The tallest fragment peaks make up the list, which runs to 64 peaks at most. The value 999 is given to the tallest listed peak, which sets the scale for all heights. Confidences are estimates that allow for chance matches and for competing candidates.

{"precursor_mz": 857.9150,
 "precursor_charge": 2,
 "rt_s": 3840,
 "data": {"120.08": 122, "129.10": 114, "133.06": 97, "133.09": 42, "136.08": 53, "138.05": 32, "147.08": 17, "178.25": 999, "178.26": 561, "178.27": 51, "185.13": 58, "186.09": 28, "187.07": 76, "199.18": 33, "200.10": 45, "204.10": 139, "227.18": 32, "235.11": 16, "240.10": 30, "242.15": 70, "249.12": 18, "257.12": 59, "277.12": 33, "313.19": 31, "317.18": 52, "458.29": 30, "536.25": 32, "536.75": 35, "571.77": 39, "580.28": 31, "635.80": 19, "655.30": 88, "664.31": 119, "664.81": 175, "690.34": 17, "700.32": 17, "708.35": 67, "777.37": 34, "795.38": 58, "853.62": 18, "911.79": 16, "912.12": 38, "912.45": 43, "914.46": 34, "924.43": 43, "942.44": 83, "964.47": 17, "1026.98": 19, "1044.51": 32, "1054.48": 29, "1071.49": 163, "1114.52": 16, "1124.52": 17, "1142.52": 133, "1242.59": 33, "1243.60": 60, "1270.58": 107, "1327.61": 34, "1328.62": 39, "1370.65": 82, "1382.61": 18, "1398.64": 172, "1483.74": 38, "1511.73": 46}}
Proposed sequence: EFGRFASFEAQGALAN (high)
PTMs: none; Calculated mass: 1713.8111 Da; Error: +2.5 ppm; Matched intensity: 49%; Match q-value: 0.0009; Protein match: HLA class II histocompatibility antigen, DR alpha chain (HLA-DRA, P01903); Protein positions: 72-87; Protein's organism: Homo sapiens; Measured neutral mass: 1713.815 Da; Stretches of unproven order: E1-F2, G3-A6
Fragment ions:
133.06	y1+
204.10	y2+
317.18	y3+
277.12	b2+
708.35	b6+
795.38	b7+
942.44	b8+
1071.49	b9+
536.25	b9++
1142.52	b10+
571.77	b10++
1270.58	b11+
635.80	b11++
1327.61	b12+
664.31	b12++
1398.64	b13+
1511.73	b14+
186.09	y2-H2O+
187.07	y2-NH3+
690.34	b6-H2O+
777.37	b7-H2O+
924.43	b8-H2O+
1124.52	b10-H2O+
655.30	b12-H2O++
249.12	a2+
1114.52	a10+
1242.59	a11+
1370.65	a13+
1483.74	a14+
242.15	internal-GAL
257.12	internal-AQG
313.19	internal-GALA
120.08	imm F
536.75	b9++ 13C
664.81	b12++ 13C
1328.62	b12+ 13C

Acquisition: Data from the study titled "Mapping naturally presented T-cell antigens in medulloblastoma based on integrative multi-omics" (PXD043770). The sample originates from Homo sapiens. Tissue lysed in CHAPS buffer; HLA-I (W6/32) and HLA-II (Tü39/L243) immunoaffinity purification, TFA elution, ultrafiltration; some ZipTip C18 desalted, others direct injection; label-free DDA on Orbitrap Fusion Lumos. Sample details: material: brain tumor tissue; clinical group: medulloblastoma; extract: HLA class II immunoprecipitation (Tü39 and L243). Protease: none. Acquired on Orbitrap Fusion Lumos with HCD.